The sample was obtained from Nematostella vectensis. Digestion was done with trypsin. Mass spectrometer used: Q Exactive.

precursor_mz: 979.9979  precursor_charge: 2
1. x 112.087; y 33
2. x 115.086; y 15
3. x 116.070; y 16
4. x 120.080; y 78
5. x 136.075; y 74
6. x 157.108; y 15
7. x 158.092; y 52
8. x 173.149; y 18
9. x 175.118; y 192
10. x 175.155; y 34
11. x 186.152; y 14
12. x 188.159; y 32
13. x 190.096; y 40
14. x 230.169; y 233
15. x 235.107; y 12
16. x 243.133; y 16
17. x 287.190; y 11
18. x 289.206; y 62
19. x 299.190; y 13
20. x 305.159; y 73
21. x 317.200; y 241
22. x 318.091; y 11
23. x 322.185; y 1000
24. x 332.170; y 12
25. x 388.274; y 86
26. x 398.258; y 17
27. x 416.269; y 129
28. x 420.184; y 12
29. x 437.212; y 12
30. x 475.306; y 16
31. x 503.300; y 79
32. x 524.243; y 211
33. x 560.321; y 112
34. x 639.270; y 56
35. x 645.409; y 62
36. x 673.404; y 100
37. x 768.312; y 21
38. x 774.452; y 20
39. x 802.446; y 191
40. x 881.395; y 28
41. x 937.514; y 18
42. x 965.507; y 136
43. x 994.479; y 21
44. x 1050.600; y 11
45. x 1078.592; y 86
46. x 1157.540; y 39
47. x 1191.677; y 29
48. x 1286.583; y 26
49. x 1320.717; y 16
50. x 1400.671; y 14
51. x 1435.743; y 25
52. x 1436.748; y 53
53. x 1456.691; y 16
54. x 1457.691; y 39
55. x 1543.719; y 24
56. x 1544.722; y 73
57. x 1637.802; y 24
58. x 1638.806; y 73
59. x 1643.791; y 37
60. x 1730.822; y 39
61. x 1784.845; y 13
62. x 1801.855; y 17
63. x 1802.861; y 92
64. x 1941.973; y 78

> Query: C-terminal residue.
That is arginine (R).

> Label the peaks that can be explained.
175.12 -> y1+ +R | 322.19 -> y2+ +F | 437.21 -> y3+ +D | 524.24 -> y4+ +S | 639.27 -> y5+ +D | 768.31 -> y6+ +E | 881.40 -> y7+ +L | 994.48 -> y8+ +L | 1157.54 -> y9+ +Y | 1286.58 -> y10+ +E | 1456.69 -> y12+ +GI | 1543.72 -> y13+ +S | 317.20 -> b1+ +[+229.1629]-S | 416.27 -> b2+ +V | 503.30 -> b3+ +S | 560.32 -> b4+ +G | 673.40 -> b5+ +I | 802.45 -> b6+ +E | 965.51 -> b7+ +Y | 1078.59 -> b8+ +L | 1191.68 -> b9+ +L | 1320.72 -> b10+ +E | 1435.74 -> b11+ +D | 1637.80 -> b13+ +SD | 157.11 -> y1-H2O+ | 158.09 -> y1-NH3+ | 305.16 -> y2-NH3+ | 420.18 -> y3-NH3+ | 398.26 -> b2-H2O+ | 289.21 -> a1+ | 388.27 -> a2+ | 475.31 -> a3+ | 645.41 -> a5+ | 774.45 -> a6+ | 937.51 -> a7+ | 1050.60 -> a8+ | 243.13 -> int(IE) | 318.09 -> int(DSD) | 112.09 -> immonium R-NH3 | 120.08 -> immonium F | 136.08 -> immonium Y | 230.17 -> whole tag

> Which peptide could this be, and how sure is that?
[+229.1629]-SVSGIEYLLEDSDFR (very strong, 99%)

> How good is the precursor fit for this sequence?
Calculation gives m/z 979.9991, hence an error of -1.2 ppm.

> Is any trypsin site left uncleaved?
No missed cleavages.